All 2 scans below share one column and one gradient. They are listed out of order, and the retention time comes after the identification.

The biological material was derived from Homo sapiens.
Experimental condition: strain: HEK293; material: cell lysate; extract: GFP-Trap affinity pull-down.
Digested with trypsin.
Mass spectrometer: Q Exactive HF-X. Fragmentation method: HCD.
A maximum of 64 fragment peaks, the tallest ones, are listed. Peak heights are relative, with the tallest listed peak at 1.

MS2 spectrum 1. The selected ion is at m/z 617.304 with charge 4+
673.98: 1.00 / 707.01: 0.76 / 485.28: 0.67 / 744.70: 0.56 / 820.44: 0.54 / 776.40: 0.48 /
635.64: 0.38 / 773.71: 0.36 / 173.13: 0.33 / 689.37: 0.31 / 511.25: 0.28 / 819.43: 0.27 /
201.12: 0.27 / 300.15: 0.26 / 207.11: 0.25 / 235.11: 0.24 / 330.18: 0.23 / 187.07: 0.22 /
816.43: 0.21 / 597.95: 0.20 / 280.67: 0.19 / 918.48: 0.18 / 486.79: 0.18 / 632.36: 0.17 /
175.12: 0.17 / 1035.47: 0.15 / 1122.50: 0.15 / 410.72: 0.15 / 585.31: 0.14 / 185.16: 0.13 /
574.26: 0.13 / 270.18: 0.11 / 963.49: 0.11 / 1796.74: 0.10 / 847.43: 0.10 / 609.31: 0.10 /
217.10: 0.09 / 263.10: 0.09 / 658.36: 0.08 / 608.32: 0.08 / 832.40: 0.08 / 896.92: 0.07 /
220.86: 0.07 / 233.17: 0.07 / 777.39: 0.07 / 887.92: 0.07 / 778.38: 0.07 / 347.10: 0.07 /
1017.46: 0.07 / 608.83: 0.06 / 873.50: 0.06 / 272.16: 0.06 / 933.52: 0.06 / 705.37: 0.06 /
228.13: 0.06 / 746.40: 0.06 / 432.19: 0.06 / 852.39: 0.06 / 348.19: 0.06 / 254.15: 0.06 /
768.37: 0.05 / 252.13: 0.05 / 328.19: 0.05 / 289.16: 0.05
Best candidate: FSLVDLAGNERGADTSSADRQTR (0.99)
Fragment annotation:
175.12 → y1
280.67 → y4++
511.25 → y9++
832.40 → y15++
574.26 → y16+++
597.95 → y17+++
635.64 → y18+++
673.98 → y19+++
707.01 → y20+++
744.70 → y21+++
773.71 → y22+++
235.11 → b2
348.19 → b3
746.40 → b7
217.10 → b2-H2O
330.18 → b3-H2O
852.39 → b17-NH3++
887.92 → b18-NH3++
207.11 → a2
173.13 → int(SL-CO)
187.07 → int(AD)
201.12 → int(SL)
300.15 → int(DLA)
328.19 → int(LVD)
Recorded at 51.7 min

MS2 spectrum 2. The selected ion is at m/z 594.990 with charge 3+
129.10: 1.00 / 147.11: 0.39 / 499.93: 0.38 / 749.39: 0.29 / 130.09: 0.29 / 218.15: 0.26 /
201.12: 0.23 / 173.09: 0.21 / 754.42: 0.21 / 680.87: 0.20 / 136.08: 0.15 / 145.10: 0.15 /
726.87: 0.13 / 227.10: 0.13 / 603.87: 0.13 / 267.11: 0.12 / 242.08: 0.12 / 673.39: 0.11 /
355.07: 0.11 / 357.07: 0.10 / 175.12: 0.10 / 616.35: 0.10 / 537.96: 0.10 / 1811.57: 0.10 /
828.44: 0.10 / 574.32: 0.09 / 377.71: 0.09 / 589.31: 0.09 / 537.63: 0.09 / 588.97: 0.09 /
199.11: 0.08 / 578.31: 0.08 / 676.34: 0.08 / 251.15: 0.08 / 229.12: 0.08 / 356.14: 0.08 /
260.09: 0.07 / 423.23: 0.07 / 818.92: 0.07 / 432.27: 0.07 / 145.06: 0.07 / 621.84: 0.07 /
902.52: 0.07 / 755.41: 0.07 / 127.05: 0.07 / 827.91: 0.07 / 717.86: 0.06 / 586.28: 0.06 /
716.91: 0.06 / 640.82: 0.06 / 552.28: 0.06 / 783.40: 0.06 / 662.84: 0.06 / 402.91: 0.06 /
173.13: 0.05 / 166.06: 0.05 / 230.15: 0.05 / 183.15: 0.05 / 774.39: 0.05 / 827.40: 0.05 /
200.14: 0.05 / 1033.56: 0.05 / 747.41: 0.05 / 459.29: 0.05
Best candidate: TAIHEVMEQGRVTIAK (0.99)
Fragment annotation:
147.11 → y1
218.15 → y2
616.35 → y11++
680.87 → y12++
749.39 → y13++
499.93 → y13+++
537.63 → y14+++
173.09 → b2
423.23 → b4
552.28 → b5
676.34 → b12++
726.87 → b13++
783.40 → b14++
818.92 → b15++
129.10 → y1-H2O
130.09 → y1-NH3
200.14 → y2-H2O
201.12 → y2-NH3
717.86 → b13-H2O++
145.10 → a2
589.31 → prec-NH3+++
537.96 → y14+++ 13C
Recorded at 38.5 min